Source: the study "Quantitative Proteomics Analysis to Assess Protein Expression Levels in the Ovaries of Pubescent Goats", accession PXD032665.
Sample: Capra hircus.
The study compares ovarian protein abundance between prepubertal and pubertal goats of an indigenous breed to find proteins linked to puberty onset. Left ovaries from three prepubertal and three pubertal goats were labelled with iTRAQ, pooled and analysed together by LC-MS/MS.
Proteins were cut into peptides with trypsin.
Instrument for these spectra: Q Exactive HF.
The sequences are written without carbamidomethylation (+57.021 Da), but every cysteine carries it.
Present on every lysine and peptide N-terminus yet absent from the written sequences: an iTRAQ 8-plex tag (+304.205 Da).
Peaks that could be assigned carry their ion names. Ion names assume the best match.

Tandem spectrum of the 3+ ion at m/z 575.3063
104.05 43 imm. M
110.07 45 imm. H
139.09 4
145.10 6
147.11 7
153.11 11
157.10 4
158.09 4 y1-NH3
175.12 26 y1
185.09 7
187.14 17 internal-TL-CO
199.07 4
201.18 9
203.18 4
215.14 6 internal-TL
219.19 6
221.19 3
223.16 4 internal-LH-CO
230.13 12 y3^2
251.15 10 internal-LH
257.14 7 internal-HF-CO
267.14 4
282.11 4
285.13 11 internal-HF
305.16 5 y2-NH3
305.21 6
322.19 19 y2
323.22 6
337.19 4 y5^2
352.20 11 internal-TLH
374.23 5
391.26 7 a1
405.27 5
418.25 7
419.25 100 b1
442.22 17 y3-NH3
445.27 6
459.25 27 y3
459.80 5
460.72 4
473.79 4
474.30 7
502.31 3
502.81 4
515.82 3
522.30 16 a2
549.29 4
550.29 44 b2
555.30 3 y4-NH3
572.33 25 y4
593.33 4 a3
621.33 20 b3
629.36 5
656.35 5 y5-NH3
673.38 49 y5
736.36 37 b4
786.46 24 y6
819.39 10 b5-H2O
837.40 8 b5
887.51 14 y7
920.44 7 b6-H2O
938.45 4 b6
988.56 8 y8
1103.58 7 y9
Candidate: NMADTTLTLHFR (secure, 99%)
Mass error: -3.4 ppm; Bonds covered: 11 of 11; Observed mass: 1722.897 Da; Order taken from the database: none